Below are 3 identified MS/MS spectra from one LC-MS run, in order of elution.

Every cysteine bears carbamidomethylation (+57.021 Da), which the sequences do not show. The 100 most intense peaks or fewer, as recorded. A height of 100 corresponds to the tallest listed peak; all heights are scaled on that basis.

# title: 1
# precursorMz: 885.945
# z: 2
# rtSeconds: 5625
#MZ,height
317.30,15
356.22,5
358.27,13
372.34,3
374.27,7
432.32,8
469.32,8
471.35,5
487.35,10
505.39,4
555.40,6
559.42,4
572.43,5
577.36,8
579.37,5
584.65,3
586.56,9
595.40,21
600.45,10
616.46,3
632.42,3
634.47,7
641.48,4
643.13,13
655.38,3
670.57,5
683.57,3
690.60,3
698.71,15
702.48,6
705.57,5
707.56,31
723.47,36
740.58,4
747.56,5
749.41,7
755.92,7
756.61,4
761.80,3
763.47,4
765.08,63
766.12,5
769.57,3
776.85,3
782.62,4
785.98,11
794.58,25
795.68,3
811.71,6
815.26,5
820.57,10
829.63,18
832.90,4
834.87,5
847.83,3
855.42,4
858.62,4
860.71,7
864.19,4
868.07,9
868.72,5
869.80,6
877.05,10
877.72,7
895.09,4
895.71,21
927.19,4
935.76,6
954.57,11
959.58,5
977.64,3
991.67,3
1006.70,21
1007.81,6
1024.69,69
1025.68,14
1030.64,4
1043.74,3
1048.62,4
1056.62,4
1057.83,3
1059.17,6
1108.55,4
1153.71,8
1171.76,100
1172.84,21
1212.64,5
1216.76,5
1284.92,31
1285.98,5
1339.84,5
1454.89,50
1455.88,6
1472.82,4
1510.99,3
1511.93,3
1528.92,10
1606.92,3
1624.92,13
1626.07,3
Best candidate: IEDELFETAKYDGIK
Probability correct: 0.99
Theoretical neutral mass: 1769.8723 Da | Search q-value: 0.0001 | Protein match: Enolase (eno, A6QF85) | Organism: Staphylococcus aureus | Observed mass: 1769.875 Da | Order not fixed by the main ion series: G13-I14
Ions assigned: y3 at 317.30; b3 at 358.27; y4 at 432.32; b4-18 at 469.32; b4 at 487.35; a5 at 572.43; y10^2 at 586.56; y5 at 595.40; b5 at 600.45; y11^2 at 643.13; y12-18^2 at 698.71; y6-18 at 705.57; y12^2 at 707.56; y6 at 723.47; b6 at 747.56; y13^2 at 765.08; y7 at 794.58; y7 isotope at 795.68; y14-18^2 at 820.57; y14^2 at 829.63; b7-18 at 858.62; p-18^2 at 877.05; y8 at 895.71; b8-18 at 959.58; b8 at 977.64; y9-18 at 1006.70; y9-18 isotope at 1007.81; y9 at 1024.69; y9 isotope at 1025.68; b9-18 at 1030.64; b9 at 1048.62; y10-18 at 1153.71; y10 at 1171.76; y10 isotope at 1172.84; y11 at 1284.92; y11 isotope at 1285.98; b11 at 1339.84; b12 at 1454.89; b12 isotope at 1455.88; y13 at 1528.92; b14-18 at 1606.92; b14 at 1624.92; b14 isotope at 1626.07

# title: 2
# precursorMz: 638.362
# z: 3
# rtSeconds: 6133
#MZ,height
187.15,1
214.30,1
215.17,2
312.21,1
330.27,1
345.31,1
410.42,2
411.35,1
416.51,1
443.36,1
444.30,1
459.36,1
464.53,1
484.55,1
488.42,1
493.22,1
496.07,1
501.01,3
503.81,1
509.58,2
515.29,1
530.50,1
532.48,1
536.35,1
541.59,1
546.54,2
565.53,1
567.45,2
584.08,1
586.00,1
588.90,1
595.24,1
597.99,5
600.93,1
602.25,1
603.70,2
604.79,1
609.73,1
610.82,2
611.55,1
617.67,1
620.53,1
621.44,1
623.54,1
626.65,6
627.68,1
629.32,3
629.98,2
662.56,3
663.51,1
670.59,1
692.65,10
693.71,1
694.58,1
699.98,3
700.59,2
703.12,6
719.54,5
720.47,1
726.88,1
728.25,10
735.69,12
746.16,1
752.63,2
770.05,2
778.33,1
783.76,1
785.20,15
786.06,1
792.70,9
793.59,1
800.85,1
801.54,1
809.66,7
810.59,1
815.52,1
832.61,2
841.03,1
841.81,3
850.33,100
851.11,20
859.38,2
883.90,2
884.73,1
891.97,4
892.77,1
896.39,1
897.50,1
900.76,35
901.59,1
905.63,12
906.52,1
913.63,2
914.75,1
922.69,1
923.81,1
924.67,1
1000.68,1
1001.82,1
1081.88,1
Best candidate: NVMVALREPALGPTFGIK
Probability correct: 0.99
Theoretical neutral mass: 1912.0604 Da | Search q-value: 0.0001 | Protein match: Formate--tetrahydrofolate ligase (fhs, A6QHR5) | Organism: Staphylococcus aureus | Observed mass: 1912.064 Da | Order not fixed by the main ion series: N1-V2, L6-E8, P9-L11, P13-I17
Ions assigned: y10^2 at 501.01; b11^2 at 597.99; b12^2 at 626.65; y6 at 662.56; y6 isotope at 663.51; y13^2 at 699.98; y7 at 719.54; y7 isotope at 720.47; y14^2 at 735.69; y15^2 at 785.20; y16^2 at 850.33; b17^2 at 883.90

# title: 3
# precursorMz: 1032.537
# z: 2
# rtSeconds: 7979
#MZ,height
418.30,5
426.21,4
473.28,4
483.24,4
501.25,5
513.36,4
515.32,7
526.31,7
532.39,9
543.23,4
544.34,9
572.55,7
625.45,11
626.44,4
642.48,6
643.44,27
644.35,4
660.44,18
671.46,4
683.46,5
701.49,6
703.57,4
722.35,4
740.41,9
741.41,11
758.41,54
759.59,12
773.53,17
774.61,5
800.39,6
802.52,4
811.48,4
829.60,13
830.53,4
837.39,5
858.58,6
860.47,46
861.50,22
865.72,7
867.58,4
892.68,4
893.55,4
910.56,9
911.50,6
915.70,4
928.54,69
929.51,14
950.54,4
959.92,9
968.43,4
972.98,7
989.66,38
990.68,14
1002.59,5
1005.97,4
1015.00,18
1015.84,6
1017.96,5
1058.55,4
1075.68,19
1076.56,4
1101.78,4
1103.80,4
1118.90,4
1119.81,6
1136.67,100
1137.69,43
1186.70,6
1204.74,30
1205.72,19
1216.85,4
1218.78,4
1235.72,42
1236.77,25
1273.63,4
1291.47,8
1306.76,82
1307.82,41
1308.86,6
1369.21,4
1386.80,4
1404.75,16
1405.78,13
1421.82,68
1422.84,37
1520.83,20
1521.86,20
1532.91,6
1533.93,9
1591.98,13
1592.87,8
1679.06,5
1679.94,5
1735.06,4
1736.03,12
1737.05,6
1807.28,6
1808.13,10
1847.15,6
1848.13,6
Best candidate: KEAGSAVDAVFESIQNSLAK
Probability correct: 0.99
Theoretical neutral mass: 2063.0535 Da | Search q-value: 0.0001 | Protein match: DNA-binding protein HU (hup, Q99U17) | Organism: Staphylococcus aureus | Observed mass: 2063.059 Da | Order not fixed by the main ion series: K1-A3, S17-K20
Ions assigned: y4 at 418.30; b5 at 473.28; y5-17 at 515.32; b6-18 at 526.31; y5 at 532.39; b6 at 544.34; b7-18 at 625.45; y6-18 at 642.48; b7 at 643.44; b7 isotope at 644.35; y6 at 660.44; b8-18 at 740.41; b8-17 at 741.41; b8 at 758.41; b8 isotope at 759.59; y7 at 773.53; y7 isotope at 774.61; b9-18 at 811.48; b9 at 829.60; b9 isotope at 830.53; y8 at 860.47; y8 isotope at 861.50; b10-18 at 910.56; b10 at 928.54; b10 isotope at 929.51; y9 at 989.66; y9 isotope at 990.68; b11-17 at 1058.55; b11 at 1075.68; b11 isotope at 1076.56; y10 at 1136.67; y10 isotope at 1137.69; b12-18 at 1186.70; b12 at 1204.74; b12 isotope at 1205.72; y11-17 at 1218.78; y11 at 1235.72; y11 isotope at 1236.77; b13-18 at 1273.63; y12 at 1306.76; y12 isotope at 1307.82; b14-18 at 1386.80; b14 at 1404.75; b14 isotope at 1405.78; y13 at 1421.82; y13 isotope at 1422.84; y14 at 1520.83; y14 isotope at 1521.86; b15 at 1532.91; y15 at 1591.98; y15 isotope at 1592.87; y16 at 1679.06; y16 isotope at 1679.94; y17 at 1736.03; y17 isotope at 1737.05

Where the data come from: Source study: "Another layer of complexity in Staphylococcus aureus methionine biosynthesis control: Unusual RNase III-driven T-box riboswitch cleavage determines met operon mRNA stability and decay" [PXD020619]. Organism(s): Staphylococcus aureus subsp. aureus str. Newman. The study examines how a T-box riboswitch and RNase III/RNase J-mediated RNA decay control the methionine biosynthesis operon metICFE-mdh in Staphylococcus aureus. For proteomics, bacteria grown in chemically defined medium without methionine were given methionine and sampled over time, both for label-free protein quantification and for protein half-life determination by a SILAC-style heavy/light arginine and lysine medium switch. Proteolysis: trypsin. Tandem mass spectra were obtained by CID. The fragment scans are low resolution (about ±0.5 m/z).